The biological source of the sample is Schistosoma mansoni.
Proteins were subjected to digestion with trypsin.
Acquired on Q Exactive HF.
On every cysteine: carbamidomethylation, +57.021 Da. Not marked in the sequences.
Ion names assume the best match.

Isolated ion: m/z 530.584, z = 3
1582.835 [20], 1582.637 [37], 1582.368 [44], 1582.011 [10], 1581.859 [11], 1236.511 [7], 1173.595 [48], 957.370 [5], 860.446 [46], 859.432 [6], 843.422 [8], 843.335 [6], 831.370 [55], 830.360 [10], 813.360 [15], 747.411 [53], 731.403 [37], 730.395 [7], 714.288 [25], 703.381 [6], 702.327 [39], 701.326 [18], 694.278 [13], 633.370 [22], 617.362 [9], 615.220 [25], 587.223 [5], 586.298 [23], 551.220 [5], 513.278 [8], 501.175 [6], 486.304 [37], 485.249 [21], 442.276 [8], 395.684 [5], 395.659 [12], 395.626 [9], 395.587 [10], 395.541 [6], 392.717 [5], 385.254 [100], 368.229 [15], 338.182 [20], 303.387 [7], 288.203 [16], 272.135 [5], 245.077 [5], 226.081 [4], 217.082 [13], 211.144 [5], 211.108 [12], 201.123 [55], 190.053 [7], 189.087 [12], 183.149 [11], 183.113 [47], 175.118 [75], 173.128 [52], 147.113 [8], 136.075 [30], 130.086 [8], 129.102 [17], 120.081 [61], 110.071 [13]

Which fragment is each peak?
175.118 y1, 288.203 y2, 385.254 y3, 486.304 y4, 633.370 y5, 747.411 y6, 217.082 b2, 501.175 b4, 615.220 b5, 714.288 b6, 843.335 b7, 957.370 b8, 368.229 y3-17, 730.395 y6-17, 859.432 y7-17, 551.220 b5-64, 189.087 a2, 587.223 a5, 110.071 immonium H, 120.081 immonium F

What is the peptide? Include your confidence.
SEM[Oxidation]HNVENFTPLR - confident

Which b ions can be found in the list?
b2, b4, b5, b6, b7 and b8.

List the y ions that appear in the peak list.
y1, y2, y3, y4, y5 and y6.

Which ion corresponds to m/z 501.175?
The peak at m/z 501.175 is assigned to b4, which represents the first 4 residues (SEMH), charge 1+.

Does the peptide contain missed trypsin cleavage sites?
Missed cleavages: none.